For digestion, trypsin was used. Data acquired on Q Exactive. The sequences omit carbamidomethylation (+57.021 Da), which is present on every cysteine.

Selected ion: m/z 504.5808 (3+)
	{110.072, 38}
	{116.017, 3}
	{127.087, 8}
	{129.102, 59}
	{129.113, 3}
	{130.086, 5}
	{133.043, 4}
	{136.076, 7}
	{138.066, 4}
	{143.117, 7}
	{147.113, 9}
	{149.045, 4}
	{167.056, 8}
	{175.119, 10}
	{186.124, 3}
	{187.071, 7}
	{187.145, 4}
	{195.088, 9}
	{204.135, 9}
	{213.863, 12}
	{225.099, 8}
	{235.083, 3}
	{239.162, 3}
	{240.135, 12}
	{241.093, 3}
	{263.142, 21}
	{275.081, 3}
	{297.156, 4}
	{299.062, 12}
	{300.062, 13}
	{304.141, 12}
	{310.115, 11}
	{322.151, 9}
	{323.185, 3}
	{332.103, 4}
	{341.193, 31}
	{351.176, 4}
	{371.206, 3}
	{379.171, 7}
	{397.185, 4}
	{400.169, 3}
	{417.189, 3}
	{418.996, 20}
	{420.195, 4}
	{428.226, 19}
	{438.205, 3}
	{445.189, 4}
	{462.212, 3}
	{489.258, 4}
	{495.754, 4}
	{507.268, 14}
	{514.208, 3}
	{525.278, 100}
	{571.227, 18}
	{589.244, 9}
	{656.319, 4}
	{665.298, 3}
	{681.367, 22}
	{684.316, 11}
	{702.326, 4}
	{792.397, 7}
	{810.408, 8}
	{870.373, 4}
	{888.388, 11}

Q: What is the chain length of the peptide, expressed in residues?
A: 15 residues in total.

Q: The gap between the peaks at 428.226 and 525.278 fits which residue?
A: gap=97.052; residue=proline (P); residue mass=97.053

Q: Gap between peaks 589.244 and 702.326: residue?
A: With a residue mass of 113.084, leucine or isoleucine (L/I) matches the gap of 113.082.

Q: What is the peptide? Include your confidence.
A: EKGGCGLEGVPSHGK - secure, 99%

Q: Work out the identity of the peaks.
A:
y1	147.11
y2	204.14
y3	341.19
y4	428.23
y5	525.28
y5++	263.14
y7	681.37
y8	810.41
b6	589.24
b7	702.33
b9	888.39
y1-H2O	129.10
y1-NH3	130.09
y2-H2O	186.12
y3-H2O	323.19
y5-H2O	507.27
y8-H2O	792.40
b2-H2O	240.14
b3-H2O	297.16
b5-H2O	514.21
b6-H2O	571.23
b7-H2O	684.32
b9-H2O	870.37
EG internal	187.07
HG internal	195.09
SH internal	225.10
GGC internal	275.08
PSH-H2O internal	304.14
PSH internal	322.15
GGCG internal	332.10
PSHG internal	379.17
H immonium	110.07
C(cam) immonium	133.04

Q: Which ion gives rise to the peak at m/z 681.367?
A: That's y7 at m/z 681.367, in other words the last 7 residues (GVPSHGK), charge 1+.